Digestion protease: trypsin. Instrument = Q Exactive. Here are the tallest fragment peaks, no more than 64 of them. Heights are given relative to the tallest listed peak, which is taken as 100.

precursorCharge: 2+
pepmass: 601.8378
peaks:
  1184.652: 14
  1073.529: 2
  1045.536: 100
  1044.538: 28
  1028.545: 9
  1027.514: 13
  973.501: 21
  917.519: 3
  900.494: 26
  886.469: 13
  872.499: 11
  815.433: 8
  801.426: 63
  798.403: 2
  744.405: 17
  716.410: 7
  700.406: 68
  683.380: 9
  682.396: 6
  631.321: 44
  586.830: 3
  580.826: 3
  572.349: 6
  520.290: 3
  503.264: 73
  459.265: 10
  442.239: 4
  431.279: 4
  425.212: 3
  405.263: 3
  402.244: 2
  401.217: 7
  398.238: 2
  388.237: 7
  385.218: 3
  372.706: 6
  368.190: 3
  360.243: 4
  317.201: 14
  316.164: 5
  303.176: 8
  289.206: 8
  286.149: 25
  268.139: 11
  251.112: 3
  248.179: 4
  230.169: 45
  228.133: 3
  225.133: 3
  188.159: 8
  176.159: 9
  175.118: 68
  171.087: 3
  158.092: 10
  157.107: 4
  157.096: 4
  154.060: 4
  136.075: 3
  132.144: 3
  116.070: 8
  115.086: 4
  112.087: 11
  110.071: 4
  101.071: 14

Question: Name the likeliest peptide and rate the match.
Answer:
1. [TMT6plex]-SADQLGVQR	very high, 99%

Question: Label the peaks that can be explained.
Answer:
mz,ion
503.264,b3
175.118,y1
700.406,y6
801.426,b6
230.169,tag ion
631.321,b4
900.494,b7
286.149,y2-NH3
744.405,b5
101.071,Imm-Q
317.201,b1
886.469,y8
872.499,a7
112.087,Imm-R-NH3
158.092,y1-NH3
459.265,y4
1028.545,b8
683.380,y6-NH3
815.433,y7
289.206,a1
303.176,y2
388.237,b2
716.410,a5
572.349,y5
360.243,a2
157.096,internal GV
442.239,y4-NH3
157.107,y1-H2O
228.133,internal VQ
385.218,y3-NH3
402.244,y3
798.403,y7-NH3
398.238,internal QLGV

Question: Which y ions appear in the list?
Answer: y1, y2, y3, y4, y5, y6, y7 and y8.

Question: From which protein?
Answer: Uncharacterized protein (NEMVEDRAFT_v1g207976, A7S7G8), residues 280 to 288.